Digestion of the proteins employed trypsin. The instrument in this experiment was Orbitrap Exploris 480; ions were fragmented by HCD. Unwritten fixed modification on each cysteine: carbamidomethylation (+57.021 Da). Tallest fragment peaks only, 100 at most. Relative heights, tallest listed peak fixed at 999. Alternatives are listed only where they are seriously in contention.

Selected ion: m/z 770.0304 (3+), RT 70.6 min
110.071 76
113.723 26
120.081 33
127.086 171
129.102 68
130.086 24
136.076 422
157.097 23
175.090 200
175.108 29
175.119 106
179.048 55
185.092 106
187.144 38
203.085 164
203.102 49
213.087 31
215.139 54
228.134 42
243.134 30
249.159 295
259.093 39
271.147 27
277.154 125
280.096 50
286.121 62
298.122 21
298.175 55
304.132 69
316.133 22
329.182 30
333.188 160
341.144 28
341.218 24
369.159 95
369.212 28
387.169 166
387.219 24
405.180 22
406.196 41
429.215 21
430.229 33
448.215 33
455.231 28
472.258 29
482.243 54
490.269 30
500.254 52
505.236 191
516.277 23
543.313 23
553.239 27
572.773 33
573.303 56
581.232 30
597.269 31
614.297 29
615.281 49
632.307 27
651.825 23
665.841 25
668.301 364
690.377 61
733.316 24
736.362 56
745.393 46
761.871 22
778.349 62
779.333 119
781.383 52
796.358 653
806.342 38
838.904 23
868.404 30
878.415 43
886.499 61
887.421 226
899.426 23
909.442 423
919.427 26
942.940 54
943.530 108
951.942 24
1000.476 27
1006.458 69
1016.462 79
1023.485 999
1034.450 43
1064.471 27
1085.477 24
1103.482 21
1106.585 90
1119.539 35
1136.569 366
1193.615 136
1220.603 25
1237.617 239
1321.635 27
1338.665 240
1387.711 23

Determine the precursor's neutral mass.
The expression (m/z − 1.00728) × 3 evaluates to 2307.069 Da.

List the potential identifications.
YLEEPDSSGHSYGPVSSEVIR
Confidence in the match: near certain

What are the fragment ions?
110.071 [immonium H], 136.076 [immonium Y], 175.119 [y1], 249.159 [a2], 277.154 [b2], 405.180 [int. SYGP], 406.196 [b3], 472.258 [y9(2+)], 581.232 [int. PDSSGH], 665.841 [y12(2+)], 690.377 [y6], 781.383 [y15(2+)], 838.904 [y16(2+)], 878.415 [y17-18(2+)], 886.499 [y8], 887.421 [y17(2+)], 942.940 [y18-18(2+)], 943.530 [y9], 951.942 [y18(2+)], 1016.462 [y19(2+)], 1106.585 [y10], 1193.615 [y11], 1387.711 [y13]